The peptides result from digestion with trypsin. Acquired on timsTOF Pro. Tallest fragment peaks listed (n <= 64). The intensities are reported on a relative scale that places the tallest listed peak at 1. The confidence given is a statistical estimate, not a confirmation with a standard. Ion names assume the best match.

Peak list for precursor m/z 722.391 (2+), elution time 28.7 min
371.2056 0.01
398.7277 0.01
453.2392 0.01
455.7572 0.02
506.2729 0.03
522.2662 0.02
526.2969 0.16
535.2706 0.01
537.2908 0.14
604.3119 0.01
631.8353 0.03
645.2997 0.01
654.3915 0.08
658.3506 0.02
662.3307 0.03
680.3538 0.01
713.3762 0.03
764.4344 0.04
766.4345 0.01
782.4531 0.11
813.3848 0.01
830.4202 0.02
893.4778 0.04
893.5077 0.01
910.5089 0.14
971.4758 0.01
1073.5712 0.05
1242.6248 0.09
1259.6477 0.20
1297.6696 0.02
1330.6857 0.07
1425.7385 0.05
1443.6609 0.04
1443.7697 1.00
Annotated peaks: 526.2969 -> y6, 654.3915 -> y7, 782.4531 -> y8, 910.5089 -> y9, 455.7572 -> y9(2+), 1073.5712 -> y10, 537.2908 -> y10(2+), 1259.6477 -> y11, 1330.6857 -> y12, 371.2056 -> b3, 662.3307 -> b5, 1297.6696 -> b12, 893.4778 -> y9-NH3, 1242.6248 -> y11-NH3, 645.2997 -> b5-NH3, 713.3762 -> precursor-H2O(2+), 1443.7697 -> precursor
Sequence: LAWYQQKPGGAPK (0.70) / IAWYQQKPGGAPK (0.25)
Observed mass: 1442.767 Da